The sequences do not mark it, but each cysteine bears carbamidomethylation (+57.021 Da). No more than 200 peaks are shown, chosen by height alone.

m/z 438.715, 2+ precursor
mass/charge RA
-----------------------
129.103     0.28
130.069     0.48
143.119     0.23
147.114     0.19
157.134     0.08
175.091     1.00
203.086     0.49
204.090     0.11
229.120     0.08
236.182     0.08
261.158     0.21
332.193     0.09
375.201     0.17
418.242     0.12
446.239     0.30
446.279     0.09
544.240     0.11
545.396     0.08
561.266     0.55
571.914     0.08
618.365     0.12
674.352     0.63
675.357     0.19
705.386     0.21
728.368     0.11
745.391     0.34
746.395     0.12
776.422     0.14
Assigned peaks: 147.114 -> y1 | 261.158 -> y2 | 375.201 -> y3 | 446.239 -> y4 | 561.266 -> y5 | 674.352 -> y6 | 745.391 -> y7 | 203.086 -> b2 | 129.103 -> y1-H2O | 544.240 -> y5-NH3 | 728.368 -> y7-NH3 | 175.091 -> a2 | 229.120 -> internal LD | 204.090 -> b2 isotope | 675.357 -> y6 isotope | 746.395 -> y7 isotope
Proposed peptide: MALDANNK 99%
Theoretical neutral mass: 875.4171 Da | Cleavages seen: 7 of 7 | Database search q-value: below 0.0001 | Protein: Centrosomin isoform X1 (LOC113501081, A0A7E5WBV2) | Residues: 607-614

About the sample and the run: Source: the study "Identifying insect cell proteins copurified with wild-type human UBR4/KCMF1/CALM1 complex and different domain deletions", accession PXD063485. This sample is of Trichoplusia ni origin. Recorded for this sample: strain: High Five cells; material: purified recombinant human UBR4/KCMF1/CALM1 complex with copurified insect proteins; extract: HisTrap affinity and size-exclusion purification. Cleavage enzyme: trypsin. Peptides were fragmented with HCD and the spectra were recorded on Orbitrap Exploris 480.